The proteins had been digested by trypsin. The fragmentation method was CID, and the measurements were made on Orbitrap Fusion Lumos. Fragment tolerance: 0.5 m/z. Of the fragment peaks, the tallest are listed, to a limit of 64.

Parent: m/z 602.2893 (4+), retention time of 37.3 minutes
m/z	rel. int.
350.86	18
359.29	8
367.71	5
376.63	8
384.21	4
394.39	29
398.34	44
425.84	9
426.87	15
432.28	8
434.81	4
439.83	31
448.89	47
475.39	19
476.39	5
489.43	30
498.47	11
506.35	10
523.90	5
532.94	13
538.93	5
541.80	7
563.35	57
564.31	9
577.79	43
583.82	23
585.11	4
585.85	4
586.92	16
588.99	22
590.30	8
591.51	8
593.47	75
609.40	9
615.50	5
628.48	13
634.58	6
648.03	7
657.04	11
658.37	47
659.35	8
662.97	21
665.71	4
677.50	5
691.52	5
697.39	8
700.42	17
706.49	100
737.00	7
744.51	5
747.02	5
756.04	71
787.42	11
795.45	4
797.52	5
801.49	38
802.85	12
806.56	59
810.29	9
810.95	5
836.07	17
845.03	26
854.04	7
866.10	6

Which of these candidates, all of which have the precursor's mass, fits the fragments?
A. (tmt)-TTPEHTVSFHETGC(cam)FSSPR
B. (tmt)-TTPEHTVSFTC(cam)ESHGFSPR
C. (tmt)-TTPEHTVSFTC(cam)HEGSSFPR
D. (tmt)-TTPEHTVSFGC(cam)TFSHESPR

Answer B: (tmt)-TTPEHTVSFTC(cam)ESHGFSPR.

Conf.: 99%
Fragment assignments: 359.29 (y3), 506.35 (y4), 563.35 (y5), 700.42 (y6), 350.86 (y6++), 787.42 (y7), 394.39 (y7++), 538.93 (y9++), 662.97 (y11++), 706.49 (y12++), 756.04 (y13++), 806.56 (y14++), 583.82 (y15+++), 432.28 (b2), 658.37 (b4), 795.45 (b5), 398.34 (b5++), 448.89 (b6++), 810.29 (b12++), 854.04 (b13++), 657.04 (b10-H2O++), 801.49 (b12-H2O++), 845.03 (b13-H2O++), 498.47 (b7++ or y13-H2O+++), 564.31 (y5 13C), 659.35 (b4 13C)